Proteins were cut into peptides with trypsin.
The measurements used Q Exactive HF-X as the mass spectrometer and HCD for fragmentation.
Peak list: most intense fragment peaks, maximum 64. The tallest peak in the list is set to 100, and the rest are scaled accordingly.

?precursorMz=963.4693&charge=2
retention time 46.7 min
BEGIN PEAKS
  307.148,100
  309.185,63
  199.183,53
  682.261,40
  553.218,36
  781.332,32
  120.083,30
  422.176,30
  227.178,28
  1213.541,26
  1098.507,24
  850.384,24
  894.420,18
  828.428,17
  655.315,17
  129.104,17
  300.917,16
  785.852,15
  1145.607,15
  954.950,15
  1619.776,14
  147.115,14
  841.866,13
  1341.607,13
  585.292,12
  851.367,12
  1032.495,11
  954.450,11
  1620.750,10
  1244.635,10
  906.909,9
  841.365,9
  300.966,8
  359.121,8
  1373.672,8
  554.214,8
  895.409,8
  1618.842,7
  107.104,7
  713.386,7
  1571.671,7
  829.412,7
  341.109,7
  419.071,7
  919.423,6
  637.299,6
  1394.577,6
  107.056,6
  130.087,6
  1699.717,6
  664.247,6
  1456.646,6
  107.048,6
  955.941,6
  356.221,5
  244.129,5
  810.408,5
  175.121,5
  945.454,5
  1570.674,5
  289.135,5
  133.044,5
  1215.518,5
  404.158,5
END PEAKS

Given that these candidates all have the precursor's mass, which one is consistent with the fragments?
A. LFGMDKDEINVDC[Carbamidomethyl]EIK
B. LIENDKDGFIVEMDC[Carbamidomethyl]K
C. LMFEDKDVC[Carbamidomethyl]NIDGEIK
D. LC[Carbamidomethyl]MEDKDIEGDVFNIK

LIENDKDGFIVEMDC[Carbamidomethyl]K, choice B. How many b and y ions match? 2 for A, 24 for B, 2 for C and 2 for D.

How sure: very strong, 99%
Fragment ions:
imm. F 120.083
y1-H2O 129.104
y1-NH3 130.087
imm. C(cam) 133.044
y1 147.115
a2 199.183
b2 227.178
int(DK) 244.129
y2-H2O 289.135
y2 307.148
b3 356.221
int(END) 359.121
y3-H2O 404.158
y3 422.176
y4 553.218
b5 585.292
y5-H2O 664.247
y5 682.261
b6 713.386
y6 781.332
y13²⁺ 785.852
b7-H2O 810.408
b7 828.428
y14-H2O²⁺ 841.365
y14-NH3²⁺ 841.866
y14²⁺ 850.384
y7 894.420
y15²⁺ 906.909
p-H2O²⁺ 954.450
p-NH3²⁺ 954.950
b9 1032.495
y9 1098.507
b10 1145.607
y10 1213.541
b11 1244.635
y11 1341.607
b12 1373.672
y12 1456.646
y13 1570.674
y13 M+1 1571.671
b14 1619.776
y14 1699.717